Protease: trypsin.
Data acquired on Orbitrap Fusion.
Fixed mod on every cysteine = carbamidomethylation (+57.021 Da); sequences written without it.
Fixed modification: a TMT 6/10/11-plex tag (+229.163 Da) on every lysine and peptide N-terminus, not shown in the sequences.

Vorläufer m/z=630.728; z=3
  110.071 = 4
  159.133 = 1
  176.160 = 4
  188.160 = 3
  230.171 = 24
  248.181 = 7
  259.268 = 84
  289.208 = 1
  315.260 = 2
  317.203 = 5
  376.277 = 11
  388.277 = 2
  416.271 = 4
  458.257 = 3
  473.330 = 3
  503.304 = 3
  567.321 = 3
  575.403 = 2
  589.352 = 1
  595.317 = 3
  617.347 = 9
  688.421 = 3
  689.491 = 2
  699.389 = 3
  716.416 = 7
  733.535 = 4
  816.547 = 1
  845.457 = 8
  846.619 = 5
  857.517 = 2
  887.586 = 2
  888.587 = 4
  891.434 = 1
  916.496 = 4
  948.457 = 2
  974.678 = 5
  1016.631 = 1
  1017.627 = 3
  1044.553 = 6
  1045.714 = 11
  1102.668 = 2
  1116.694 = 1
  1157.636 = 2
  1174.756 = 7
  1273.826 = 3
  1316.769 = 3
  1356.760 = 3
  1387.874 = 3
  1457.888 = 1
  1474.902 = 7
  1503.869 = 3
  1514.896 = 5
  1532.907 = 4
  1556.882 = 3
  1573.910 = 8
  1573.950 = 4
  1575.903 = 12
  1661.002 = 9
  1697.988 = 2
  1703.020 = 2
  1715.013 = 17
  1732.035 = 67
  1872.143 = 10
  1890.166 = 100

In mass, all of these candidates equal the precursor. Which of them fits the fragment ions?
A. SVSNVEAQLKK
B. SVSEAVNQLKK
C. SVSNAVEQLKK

(A)
How many b and y ions does each candidate match? 19 for A, 14 for B and 16 for C.

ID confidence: confident
Annotated peaks: 230.171 whole tag; 289.208 a1; 317.203 b1; 376.277 y1; 388.277 a2; 416.271 b2; 503.304 b3; 589.352 a4; 617.347 b4; 688.421 a5; 699.389 b5-NH3; 716.416 b5; 733.535 y2; 845.457 b6; 846.619 y3; 916.496 b7; 974.678 y4; 1044.553 b8; 1045.714 y5; 1157.636 b9; 1174.756 y6; 1273.826 y7; 1387.874 y8; 1457.888 y9-NH3; 1474.902 y9; 1514.896 b10; 1890.166 precursor